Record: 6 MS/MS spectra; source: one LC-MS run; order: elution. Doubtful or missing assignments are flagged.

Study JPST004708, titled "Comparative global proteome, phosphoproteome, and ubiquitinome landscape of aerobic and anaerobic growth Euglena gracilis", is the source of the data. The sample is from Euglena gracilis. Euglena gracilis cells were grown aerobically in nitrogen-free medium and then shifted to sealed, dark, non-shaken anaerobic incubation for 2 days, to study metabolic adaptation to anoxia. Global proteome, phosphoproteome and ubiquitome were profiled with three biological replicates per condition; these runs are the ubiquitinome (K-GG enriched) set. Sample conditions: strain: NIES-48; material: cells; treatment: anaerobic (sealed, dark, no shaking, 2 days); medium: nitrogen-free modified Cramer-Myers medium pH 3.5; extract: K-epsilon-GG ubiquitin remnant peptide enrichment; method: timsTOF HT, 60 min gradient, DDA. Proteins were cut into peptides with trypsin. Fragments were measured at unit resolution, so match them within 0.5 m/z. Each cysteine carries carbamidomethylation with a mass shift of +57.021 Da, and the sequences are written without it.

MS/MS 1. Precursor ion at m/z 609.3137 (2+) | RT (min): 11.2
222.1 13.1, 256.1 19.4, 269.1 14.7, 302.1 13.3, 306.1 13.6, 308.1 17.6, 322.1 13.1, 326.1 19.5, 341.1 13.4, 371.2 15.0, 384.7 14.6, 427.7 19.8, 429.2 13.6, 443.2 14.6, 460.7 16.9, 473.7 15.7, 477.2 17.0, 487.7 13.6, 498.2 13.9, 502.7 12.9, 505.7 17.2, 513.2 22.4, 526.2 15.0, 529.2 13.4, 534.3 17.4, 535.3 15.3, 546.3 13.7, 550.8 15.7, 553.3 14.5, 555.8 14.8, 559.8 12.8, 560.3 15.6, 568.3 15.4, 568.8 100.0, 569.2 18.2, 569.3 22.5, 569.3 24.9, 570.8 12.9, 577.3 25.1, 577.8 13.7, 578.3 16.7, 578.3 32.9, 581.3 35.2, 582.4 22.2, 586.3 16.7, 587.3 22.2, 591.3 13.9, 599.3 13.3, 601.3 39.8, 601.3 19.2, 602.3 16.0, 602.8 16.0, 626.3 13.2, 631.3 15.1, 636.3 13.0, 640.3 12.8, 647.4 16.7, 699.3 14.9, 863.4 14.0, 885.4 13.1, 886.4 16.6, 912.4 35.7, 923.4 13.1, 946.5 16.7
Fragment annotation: no ion series assigned
Best candidate: unassigned

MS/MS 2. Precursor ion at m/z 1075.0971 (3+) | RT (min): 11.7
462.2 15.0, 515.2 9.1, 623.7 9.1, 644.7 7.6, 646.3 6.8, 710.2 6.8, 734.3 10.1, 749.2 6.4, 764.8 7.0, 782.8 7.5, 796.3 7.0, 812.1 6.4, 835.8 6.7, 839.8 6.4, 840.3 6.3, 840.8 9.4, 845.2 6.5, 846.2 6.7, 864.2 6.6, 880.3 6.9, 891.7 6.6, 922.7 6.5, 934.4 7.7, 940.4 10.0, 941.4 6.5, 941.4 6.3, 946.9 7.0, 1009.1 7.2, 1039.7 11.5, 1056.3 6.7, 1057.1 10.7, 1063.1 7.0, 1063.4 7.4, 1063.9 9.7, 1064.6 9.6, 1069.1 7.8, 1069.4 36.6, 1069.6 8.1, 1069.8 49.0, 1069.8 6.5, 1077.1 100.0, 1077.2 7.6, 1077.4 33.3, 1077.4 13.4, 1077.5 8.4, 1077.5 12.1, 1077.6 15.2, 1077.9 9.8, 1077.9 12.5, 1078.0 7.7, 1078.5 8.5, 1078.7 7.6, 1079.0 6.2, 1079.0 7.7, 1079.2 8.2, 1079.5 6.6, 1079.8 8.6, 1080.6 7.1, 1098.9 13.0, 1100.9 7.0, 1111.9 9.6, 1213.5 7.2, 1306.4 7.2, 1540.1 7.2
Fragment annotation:
precursor-H2O+++: 1069.4
y(6): 462.2
b(27)++: 1098.9
y(12): 940.4
y(27)++: 1111.9
b(16)++: 623.7
b(24)++: 934.4
b(26)++: 1063.4
y(29)++: 1213.5
y(10): 796.3
y(20)++: 846.2
y(12) 13C: 941.4
Best candidate: GGSGGSHGGGSGFGGESGGSYGGGEEASGSGGGYGGGSGK (confidence 0.90)

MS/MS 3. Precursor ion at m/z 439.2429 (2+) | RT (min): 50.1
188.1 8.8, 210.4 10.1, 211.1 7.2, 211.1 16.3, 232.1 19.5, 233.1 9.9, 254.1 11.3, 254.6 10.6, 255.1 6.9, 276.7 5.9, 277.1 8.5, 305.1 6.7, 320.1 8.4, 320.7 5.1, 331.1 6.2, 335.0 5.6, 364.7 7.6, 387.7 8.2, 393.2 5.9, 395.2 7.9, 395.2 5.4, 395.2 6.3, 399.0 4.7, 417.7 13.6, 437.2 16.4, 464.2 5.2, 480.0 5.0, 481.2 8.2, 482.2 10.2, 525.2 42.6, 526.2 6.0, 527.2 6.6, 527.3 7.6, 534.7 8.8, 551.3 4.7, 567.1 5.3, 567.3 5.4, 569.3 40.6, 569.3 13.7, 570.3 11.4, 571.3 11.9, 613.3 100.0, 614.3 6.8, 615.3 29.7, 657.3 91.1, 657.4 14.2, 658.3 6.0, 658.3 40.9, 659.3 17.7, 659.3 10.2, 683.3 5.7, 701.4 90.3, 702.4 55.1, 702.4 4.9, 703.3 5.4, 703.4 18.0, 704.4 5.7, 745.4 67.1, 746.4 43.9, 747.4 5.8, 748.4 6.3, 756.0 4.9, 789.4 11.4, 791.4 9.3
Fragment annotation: no ion series assigned
Best candidate: none found

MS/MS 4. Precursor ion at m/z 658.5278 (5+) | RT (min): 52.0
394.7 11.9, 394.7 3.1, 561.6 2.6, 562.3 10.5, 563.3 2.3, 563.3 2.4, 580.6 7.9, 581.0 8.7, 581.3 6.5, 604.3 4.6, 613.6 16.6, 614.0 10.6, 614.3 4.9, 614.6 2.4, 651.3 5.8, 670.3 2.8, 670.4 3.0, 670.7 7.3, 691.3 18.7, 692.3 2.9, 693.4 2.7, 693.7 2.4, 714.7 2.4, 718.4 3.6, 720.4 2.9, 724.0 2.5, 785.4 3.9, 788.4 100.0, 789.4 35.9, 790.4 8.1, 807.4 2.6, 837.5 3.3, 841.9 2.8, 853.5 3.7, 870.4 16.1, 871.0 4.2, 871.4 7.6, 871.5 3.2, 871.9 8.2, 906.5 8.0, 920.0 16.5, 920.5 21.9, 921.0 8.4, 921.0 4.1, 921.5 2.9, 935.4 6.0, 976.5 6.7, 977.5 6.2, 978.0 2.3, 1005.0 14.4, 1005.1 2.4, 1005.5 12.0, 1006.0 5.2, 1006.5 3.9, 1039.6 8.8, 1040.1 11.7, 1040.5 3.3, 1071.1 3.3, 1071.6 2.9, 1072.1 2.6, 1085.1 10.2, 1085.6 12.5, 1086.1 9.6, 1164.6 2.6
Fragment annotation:
y(6): 788.4
y(6) 13C: 789.4
y(5): 691.3
b(16)+++: 613.6
b(16)++: 920.0
b(15)++: 870.4
b(18)++: 1005.0
y(6)++: 394.7
y(4): 562.3
b(19)++: 1085.1
y(7): 935.4
y(5) 13C: 692.3
y(4) 13C: 563.3
Best candidate: YRVAQVIHGRWAMLGVLGCWFPECINR (confidence 0.90)

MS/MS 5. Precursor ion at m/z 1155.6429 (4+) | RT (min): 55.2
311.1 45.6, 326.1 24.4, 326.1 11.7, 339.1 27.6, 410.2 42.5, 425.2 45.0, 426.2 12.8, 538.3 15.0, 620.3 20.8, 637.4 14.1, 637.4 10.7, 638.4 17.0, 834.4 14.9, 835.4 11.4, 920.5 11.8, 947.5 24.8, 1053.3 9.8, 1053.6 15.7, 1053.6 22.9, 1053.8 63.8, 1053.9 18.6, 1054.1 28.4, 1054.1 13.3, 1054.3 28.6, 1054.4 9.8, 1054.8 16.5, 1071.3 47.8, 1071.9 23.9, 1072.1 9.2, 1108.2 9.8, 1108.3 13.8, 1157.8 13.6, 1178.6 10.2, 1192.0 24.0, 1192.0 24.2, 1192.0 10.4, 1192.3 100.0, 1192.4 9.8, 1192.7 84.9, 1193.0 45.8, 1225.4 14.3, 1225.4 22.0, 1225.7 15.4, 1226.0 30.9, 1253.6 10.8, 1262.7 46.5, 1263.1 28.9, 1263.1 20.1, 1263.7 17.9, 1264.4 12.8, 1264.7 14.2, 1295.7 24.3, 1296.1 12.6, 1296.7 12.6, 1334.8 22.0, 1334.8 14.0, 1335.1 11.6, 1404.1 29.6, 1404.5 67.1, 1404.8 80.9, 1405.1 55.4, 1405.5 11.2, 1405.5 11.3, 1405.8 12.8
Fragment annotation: no ion series assigned
Best candidate: no peptide assigned

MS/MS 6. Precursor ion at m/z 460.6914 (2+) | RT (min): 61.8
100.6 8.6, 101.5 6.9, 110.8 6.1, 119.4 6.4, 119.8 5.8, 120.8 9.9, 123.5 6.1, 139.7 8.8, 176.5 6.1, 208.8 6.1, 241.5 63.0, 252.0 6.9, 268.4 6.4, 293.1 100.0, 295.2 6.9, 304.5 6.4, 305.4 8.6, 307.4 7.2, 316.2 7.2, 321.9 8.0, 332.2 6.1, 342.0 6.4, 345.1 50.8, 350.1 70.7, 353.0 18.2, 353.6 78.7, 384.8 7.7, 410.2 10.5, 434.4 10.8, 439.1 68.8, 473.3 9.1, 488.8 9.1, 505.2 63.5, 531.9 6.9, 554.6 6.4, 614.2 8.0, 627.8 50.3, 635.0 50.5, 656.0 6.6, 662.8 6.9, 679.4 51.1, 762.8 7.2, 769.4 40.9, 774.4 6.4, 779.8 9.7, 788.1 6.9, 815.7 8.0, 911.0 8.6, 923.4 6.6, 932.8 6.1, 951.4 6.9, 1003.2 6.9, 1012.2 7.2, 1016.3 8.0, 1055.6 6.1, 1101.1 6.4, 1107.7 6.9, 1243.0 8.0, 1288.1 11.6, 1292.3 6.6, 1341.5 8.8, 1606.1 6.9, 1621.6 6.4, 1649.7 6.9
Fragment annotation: no ion series assigned
Best candidate: no reliable match